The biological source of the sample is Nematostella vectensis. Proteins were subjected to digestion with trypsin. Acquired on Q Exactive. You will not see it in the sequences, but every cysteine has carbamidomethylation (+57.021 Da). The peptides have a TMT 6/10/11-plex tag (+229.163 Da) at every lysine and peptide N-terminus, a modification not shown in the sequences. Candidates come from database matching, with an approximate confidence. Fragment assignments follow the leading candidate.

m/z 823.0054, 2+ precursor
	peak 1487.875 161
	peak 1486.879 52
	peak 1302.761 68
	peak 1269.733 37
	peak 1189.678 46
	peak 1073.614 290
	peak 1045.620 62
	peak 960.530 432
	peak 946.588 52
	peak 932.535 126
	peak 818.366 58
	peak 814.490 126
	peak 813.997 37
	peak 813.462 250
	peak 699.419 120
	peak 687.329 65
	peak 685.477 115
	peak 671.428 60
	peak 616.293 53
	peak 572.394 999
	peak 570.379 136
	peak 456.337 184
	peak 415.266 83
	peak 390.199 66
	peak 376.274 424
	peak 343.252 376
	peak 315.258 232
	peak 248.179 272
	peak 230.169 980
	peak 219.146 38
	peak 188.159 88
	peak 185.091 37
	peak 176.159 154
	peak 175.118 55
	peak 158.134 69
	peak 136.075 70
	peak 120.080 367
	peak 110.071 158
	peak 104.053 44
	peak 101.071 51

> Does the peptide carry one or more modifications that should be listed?
No, there is none to report.

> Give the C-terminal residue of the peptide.
Lysine, i.e. K.

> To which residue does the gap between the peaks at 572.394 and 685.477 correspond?
A difference of 113.083 is observed; it matches leucine or isoleucine (L/I), residue mass 113.084.

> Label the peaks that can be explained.
376.274: y1+
572.394: y3+
685.477: y4+
946.588: y6+
1189.678: y8+
1302.761: y9+
343.252: b1+
456.337: b2+
570.379: b3+
699.419: b4+
813.462: b5+
960.530: b6+
1073.614: b7+
1269.733: b9+
315.258: a1+
671.428: a4+
932.535: a6+
1045.620: a7+
813.997: p-H2O++
814.490: p-NH3++
120.080: immonium F
230.169: cleaved tag

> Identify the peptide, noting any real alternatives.
1) ILNENFIPVK, very strong

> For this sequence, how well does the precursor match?
The m/z should be 823.0081 in theory, so the error is -3.3 ppm.

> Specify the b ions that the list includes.
b1, b2, b3, b4, b5, b6, b7 and b9.

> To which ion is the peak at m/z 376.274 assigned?
m/z 376.274 corresponds to y1+, i.e. the last residue (K), charge 1+.